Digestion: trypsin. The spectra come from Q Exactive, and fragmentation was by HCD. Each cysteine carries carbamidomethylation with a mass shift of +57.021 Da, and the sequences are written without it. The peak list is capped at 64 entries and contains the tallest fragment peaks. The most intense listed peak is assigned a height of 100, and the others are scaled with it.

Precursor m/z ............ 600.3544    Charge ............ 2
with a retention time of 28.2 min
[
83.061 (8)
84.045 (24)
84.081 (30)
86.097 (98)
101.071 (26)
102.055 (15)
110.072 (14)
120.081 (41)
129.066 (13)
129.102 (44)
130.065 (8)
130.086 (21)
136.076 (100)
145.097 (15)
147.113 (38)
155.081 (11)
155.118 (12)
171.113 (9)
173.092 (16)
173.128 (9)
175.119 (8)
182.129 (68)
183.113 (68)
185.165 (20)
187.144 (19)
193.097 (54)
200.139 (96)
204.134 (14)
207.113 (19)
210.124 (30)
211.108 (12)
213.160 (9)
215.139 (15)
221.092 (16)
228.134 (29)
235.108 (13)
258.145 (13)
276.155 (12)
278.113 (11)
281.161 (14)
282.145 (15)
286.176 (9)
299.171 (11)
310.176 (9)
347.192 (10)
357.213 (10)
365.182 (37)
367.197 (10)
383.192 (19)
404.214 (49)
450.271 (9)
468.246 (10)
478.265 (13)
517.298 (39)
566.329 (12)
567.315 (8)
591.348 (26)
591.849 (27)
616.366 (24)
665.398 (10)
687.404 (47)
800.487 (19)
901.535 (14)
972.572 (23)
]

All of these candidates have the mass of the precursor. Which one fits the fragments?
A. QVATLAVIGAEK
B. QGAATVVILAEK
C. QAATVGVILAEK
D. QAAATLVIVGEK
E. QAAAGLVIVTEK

Selected: A, QVATLAVIGAEK. Matched b and y fragment ions: 12 for A, 3 for B, 3 for C, 2 for D and 2 for E.

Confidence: 99%
Assignments:
  147.113 y_1
  276.155 y_2
  347.192 y_3
  404.214 y_4
  517.298 y_5
  616.366 y_6
  687.404 y_7
  800.487 y_8
  901.535 y_9
  972.572 y_10
  228.134 b_2
  299.171 b_3
  129.102 y_1-H2O
  130.086 y_1-NH3
  258.145 y_2-H2O
  210.124 b_2-H2O
  211.108 b_2-NH3
  281.161 b_3-H2O
  282.145 b_3-NH3
  383.192 b_4-NH3
  566.329 b_6-H2O
  567.315 b_6-NH3
  665.398 b_7-H2O
  101.071 a_1
  200.139 a_2
  591.348 parent-H2O²⁺
  129.066 int. GA
  145.097 int. AT-CO
  155.081 int. AT-H2O
  171.113 int. VA
  173.092 int. AT
  185.165 int. VI-CO
  187.144 int. TL-CO
  213.160 int. VI
  215.139 int. TL
  286.176 int. ATL
  357.213 int. ATLA
  84.045 Imm-E-H2O
  84.081 Imm-K-NH3
  86.097 Imm-L/I
  102.055 Imm-E
  591.849 parent-H2O²⁺ 13C